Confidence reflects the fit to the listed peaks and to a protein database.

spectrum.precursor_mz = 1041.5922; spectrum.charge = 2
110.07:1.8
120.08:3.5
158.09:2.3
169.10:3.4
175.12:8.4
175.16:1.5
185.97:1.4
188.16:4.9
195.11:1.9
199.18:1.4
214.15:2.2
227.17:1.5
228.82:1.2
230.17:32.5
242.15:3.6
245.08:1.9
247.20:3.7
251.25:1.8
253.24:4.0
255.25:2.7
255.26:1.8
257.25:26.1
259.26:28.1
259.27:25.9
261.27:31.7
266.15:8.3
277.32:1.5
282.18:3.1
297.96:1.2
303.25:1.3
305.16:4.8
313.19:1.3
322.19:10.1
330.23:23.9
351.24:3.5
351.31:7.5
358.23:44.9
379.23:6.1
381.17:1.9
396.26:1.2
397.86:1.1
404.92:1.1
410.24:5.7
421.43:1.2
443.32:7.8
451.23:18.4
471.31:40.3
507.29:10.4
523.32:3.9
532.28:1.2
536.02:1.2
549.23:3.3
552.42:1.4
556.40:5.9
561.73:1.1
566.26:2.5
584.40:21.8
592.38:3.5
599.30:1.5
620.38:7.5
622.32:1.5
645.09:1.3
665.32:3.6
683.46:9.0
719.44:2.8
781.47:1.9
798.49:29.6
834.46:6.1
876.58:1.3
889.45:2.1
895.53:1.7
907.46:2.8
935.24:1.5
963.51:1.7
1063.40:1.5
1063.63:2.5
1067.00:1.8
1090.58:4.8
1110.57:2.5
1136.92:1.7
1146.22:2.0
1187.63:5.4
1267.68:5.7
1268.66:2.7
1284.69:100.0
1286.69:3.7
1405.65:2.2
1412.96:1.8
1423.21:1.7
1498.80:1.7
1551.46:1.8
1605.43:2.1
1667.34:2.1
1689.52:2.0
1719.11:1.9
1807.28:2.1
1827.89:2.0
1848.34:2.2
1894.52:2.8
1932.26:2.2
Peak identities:
175.12,y1 +R
322.19,y2 +F
451.23,y3 +E
1090.58,y9
1187.63,y10 +P
1284.69,y11 +P
358.23,b1 +(tmt)-Q
471.31,b2 +L
584.40,b3 +I
683.46,b4 +V
798.49,b5 +D
1063.63,b8 +PPA
158.09,y1-NH3
305.16,y2-NH3
1267.68,y11-NH3
781.47,b5-NH3
330.23,a1
443.32,a2
556.40,a3
169.10,int(PA)
195.11,int(PP)
199.18,int(LI-CO)
214.15,int(IQ-CO)
227.17,int(LI)
242.15,int(IQ)
266.15,int(PPA)
282.18,int(PAI)
313.19,int(AIQ)
379.23,int(PPAI)
381.17,int(DPPA)
410.24,int(PAIQ)
507.29,int(PPAIQ)
120.08,F immonium
230.17,intact tag
Shortlist:
1) (tmt)-QLIVDPPAIQVVEEFR | 99%
Elemental formula: C93[13C]4H157N22[15N]O27; Calculated monoisotopic mass: 2081.1724 Da; Share of listed intensity explained: 63%; Bond coverage: 11 of 15; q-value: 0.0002; Residues the ladder does not order: I9-E13

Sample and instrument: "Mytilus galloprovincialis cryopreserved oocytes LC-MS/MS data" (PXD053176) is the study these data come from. This one is from Mytilus galloprovincialis. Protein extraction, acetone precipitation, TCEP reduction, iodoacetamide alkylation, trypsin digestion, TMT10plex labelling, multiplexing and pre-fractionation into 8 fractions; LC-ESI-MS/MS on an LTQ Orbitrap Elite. The sample: material: oocytes; multiplexed conditions: seawater control, DMSO 1.5 M, ethylene glycol 1.5 M, each cryoprotectant with flash freezing or monitored slow freezing; fraction: 5. The proteins underwent trypsin digestion. The peptides were measured on LTQ Orbitrap Elite.